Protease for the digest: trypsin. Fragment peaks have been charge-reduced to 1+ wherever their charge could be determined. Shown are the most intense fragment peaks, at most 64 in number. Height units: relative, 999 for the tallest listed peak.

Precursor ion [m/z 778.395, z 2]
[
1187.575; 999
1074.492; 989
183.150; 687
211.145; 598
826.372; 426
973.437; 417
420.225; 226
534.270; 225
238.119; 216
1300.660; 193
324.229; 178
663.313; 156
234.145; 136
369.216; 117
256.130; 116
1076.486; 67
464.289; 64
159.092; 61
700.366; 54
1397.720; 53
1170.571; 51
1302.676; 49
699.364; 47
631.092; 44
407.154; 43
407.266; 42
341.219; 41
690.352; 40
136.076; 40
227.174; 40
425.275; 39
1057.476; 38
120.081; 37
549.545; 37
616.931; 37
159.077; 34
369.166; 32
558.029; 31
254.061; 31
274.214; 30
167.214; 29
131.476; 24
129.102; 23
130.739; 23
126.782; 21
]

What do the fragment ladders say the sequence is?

Precursor m/z 778.395 at 2+ works out to 1554.775 Da neutral mass.

From the C-terminus, the y series, with water plus one proton (19.018) as its origin:
y2 234.145: +215.127 = a gap consistent with K + S
y3 420.225: +186.080 = W
y4 534.270: +114.045 = N
y5 663.313: +129.043 = E
y6 826.372: +163.059 = Y
y7 973.437: +147.065 = F
y8 1074.492: +101.055 = T
y9 1187.575: +113.083 = L/I
y10 1300.660: +113.085 = L/I
y11 1397.720: +97.060 = P
The last y ion falls 158.06 short of MH+, which corresponds to a gap consistent with A + S, or G + T

b ions, from the N-terminus, starting at a proton (1.007):
b2 159.077: +158.070 = a gap consistent with A + S, or G + T
b3 256.130: +97.053 = P
b4 369.216: +113.086 = L/I

That gives {158.070}PLLTFYENW{215.127}; these steps do not settle the rest. Any L could be I.

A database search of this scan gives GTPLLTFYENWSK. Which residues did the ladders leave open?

158.070: GT, 158.069 by calculation
215.127: SK, 215.127 by calculation
Whole peptide: calculated 1554.772 Da, measured 1554.775.

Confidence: very strong, 99%
Peak assignments: {"1187.575": "y9", "1074.492": "y8", "183.150": "internal-PL-28", "211.145": "internal-PL", "826.372": "y6", "973.437": "y7", "420.225": "y3", "534.270": "y4", "238.119": "b3-18", "1300.660": "y10", "324.229": "internal-PLL", "663.313": "y5", "234.145": "y2", "369.216": "b4", "256.130": "b3", "464.289": "b5-18", "159.092": "imm(W)", "1397.720": "y11", "699.364": "y11^2", "407.154": "internal-YEN", "341.219": "a4", "690.352": "y11-18^2", "136.076": "imm(Y)", "227.174": "internal-LL", "425.275": "internal-TPLL", "1057.476": "y8-17", "120.081": "imm(F)", "159.077": "b2", "129.102": "y1-18"}